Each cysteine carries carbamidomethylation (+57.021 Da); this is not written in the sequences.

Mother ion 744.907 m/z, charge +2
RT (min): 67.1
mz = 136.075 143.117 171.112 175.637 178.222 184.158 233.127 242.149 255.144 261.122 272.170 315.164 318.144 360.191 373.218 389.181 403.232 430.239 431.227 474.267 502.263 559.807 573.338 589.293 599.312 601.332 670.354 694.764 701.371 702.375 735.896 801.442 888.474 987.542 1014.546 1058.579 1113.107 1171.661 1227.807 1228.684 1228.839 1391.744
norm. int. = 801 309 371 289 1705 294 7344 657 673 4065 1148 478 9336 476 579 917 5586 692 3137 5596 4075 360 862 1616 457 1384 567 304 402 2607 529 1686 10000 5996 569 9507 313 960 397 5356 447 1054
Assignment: PYGIAVSVLDTTPR - very strong
PTMs: none
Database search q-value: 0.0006
Cleavage: one end was not made by the enzyme
Order not shown by the fragments: P13-R14
Marked peaks: 272.170 is y2 | 373.218 is y3 | 474.267 is y4 | 589.293 is y5 | 702.375 is y6 | 801.442 is y7 | 888.474 is y8 | 987.542 is y9 | 1058.579 is y10 | 1171.661 is y11 | 1228.684 is y12 | 1391.744 is y13 | 261.122 is b2 | 318.144 is b3 | 431.227 is b4 | 502.263 is b5 | 601.332 is b6 | 255.144 is y2-NH3 | 670.354 is b7-H2O | 233.127 is a2 | 403.232 is a4 | 573.338 is a6 | 735.896 is prec-H2O++ | 143.117 is int GI-CO | 171.112 is int GI | 242.149 is int GIA | 136.075 is imm Y

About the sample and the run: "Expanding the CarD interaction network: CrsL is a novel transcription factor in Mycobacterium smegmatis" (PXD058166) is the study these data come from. Organism(s): Mycolicibacterium smegmatis. Sample conditions: material: cells; genotype: CarD-FLAG; treatment: anhydrotetracycline induction; dose: 1 ng/mL anhydrotetracycline; time: stationary phase (24 h); medium: Middlebrook 7H9 with 0.2% glycerol and 0.05% Tween 80; extract: anti-FLAG immunoprecipitation eluate. Proteolysis: trypsin. Run on Orbitrap Fusion Lumos, fragmented with HCD.